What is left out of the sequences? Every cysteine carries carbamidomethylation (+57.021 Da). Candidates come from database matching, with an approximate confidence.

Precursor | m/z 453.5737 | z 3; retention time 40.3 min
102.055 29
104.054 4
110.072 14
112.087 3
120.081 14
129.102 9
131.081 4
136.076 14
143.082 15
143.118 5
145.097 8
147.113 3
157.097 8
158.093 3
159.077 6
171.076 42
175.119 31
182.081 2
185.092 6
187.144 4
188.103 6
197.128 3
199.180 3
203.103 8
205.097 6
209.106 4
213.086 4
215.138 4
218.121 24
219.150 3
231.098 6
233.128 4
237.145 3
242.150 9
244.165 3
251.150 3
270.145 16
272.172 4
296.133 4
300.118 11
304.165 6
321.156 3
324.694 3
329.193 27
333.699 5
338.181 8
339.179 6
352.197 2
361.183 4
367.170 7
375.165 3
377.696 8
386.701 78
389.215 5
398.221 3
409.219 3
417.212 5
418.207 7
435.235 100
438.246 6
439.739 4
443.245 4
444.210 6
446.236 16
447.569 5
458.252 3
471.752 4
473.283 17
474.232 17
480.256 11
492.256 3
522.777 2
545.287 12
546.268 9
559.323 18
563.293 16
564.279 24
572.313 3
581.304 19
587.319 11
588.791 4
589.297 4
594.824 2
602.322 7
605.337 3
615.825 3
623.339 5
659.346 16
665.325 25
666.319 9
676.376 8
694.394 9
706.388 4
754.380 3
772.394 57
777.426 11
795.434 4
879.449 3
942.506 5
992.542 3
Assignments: 175.119 (y1+), 338.181 (y2+), 435.235 (y3+), 218.121 (y3++), 564.279 (y4+), 665.325 (y5+), 879.449 (y7+), 992.542 (y8+), 159.077 (b2+), 367.170 (b4+), 480.256 (b5+), 581.304 (b6+), 694.394 (b7+), 795.434 (b8+), 398.221 (b8++), 158.093 (y1-NH3+), 321.156 (y2-NH3+), 418.207 (y3-NH3+), 546.268 (y4-H2O+), 563.293 (b6-H2O+), 676.376 (b7-H2O+), 777.426 (b8-H2O+), 389.215 (b8-H2O++), 131.081 (a2+), 339.179 (a4+), 447.569 (precursor-H2O+++), 296.133 (internal SAH), 352.197 (internal HLT), 409.219 (internal SAHL), 102.055 (E immonium), 110.072 (H immonium), 112.087 (R-NH3 immonium), 136.076 (Y immonium)
Rank 1: ASAHLTLTEPYR
Certainty: confident, 99%
Close rivals: nothing close
Molecular formula: C60H95N17O19
Mass error: +0.2 ppm
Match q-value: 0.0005
Species: Homo sapiens
Measured neutral mass: 1357.699 Da
Residues the ladder does not order: A1-S2, A3-H4

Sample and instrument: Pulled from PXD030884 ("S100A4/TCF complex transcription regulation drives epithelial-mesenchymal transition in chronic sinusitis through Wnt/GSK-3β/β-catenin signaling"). Source organism: Homo sapiens. Label-free proteomic comparison of nasal mucosal tissue from patients with chronic rhinosinusitis and matched non-CRS control subjects, to find differentially expressed proteins linked to epithelial-mesenchymal transition. Only one CRS patient run is present in this deposit. Sample details: material: nasal mucosa tissue; clinical group: chronic rhinosinusitis. The proteins were cleaved with trypsin. Spectra from Q Exactive HF, fragmentation method HCD.